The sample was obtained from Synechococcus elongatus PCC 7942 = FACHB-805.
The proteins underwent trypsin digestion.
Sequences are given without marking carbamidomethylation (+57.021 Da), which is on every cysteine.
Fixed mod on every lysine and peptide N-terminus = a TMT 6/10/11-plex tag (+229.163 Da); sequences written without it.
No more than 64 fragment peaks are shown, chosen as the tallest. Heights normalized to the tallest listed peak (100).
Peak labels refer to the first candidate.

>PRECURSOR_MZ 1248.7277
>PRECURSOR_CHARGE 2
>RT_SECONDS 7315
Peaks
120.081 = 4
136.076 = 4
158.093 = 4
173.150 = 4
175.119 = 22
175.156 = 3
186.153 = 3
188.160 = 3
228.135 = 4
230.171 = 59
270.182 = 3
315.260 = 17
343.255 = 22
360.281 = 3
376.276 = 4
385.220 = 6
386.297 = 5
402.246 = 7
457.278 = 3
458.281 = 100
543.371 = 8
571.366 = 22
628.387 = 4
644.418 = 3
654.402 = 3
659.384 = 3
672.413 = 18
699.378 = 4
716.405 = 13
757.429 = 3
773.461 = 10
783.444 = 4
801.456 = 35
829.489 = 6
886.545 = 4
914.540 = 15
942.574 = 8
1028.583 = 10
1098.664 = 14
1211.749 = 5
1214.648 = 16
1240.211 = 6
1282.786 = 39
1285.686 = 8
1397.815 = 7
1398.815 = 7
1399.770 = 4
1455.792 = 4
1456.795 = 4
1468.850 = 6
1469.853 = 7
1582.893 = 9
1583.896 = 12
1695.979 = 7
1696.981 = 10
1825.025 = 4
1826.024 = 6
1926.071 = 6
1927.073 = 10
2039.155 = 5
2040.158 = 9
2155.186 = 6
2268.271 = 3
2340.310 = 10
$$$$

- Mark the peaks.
  y(1) = 175.119, y(4) = 402.246, y(7) = 659.384, y(8) = 716.405, y(9) = 829.489, y(10) = 942.574, y(12) = 1098.664, y(13) = 1211.749, y(14) = 1282.786, y(15) = 1397.815, y(16) = 1468.850, y(17) = 1582.893, y(18) = 1695.979, y(19) = 1825.025, y(20) = 1926.071, y(21) = 2039.155, b(1) = 343.255, b(2) = 458.281, b(3) = 571.366, b(4) = 672.413, b(5) = 801.456, b(6) = 914.540, b(7) = 1028.583, b(9) = 1214.648, b(10) = 1285.686, b(12) = 1455.792, y(1)-NH3 = 158.093, y(4)-NH3 = 385.220, y(8)-NH3 = 699.378, b(4)-H2O = 654.402, b(5)-H2O = 783.444, a(1) = 315.260, a(3) = 543.371, a(4) = 644.418, a(5) = 773.461, a(6) = 886.545, parent-NH3²⁺ = 1240.211, internal-LN = 228.135, internal-IGV = 270.182, intact tag = 230.171, y(15) M+1 = 1398.815, b(12) M+1 = 1456.795, y(16) M+1 = 1469.853, y(17) M+1 = 1583.896, y(18) M+1 = 1696.981, y(19) M+1 = 1826.024, y(20) M+1 = 1927.073, y(21) M+1 = 2040.158

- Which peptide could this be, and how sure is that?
  LDITELNADAIGVLIGSGIGGLR, 90%

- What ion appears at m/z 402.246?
  The peak at m/z 402.246 comes from y(4), that is, the last 4 residues (GGLR), charge 1+.

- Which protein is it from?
  3-oxoacyl-[acyl-carrier-protein] synthase 2 (Synpcc7942_0537, Q31QV0), residues 94 to 116.

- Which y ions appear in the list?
  y1, y4, y7, y8, y9, y10, y12, y13, y14, y15, y16, y17, y18, y19, y20 and y21.